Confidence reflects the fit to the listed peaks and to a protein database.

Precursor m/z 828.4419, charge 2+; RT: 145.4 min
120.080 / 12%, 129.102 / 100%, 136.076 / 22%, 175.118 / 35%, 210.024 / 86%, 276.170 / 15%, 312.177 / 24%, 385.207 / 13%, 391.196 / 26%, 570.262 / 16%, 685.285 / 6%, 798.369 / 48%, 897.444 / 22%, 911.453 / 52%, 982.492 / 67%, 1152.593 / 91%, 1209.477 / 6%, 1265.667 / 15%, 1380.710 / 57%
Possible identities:
#1 FKDLGLAIIDEEHR [99%]
Mods: none
Precursor error: +0.8 ppm
Protein: Transcription-repair-coupling factor (mfd, Q88KZ1)
Location: 722-735
Neutral mass: 1654.869 Da
Peaks accounted for:
y1	175.118
y2	312.177
y4	570.262
y5	685.285
y6	798.369
y7	911.453
y8	982.492
y10	1152.593
y11	1265.667
y12	1380.710
b2	276.170
b3	391.196
imm F	120.080

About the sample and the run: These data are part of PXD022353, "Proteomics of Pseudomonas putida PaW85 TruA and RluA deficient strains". organism=Pseudomonas putida KT2440. Sample details: strain: PaW85 (KT2440 isogenic); material: whole cells; genotype: rluA deletion; medium: M9 glucose + casamino acids; time: mid-log phase. The proteins had been digested by trypsin. Instrument: LTQ Orbitrap XL.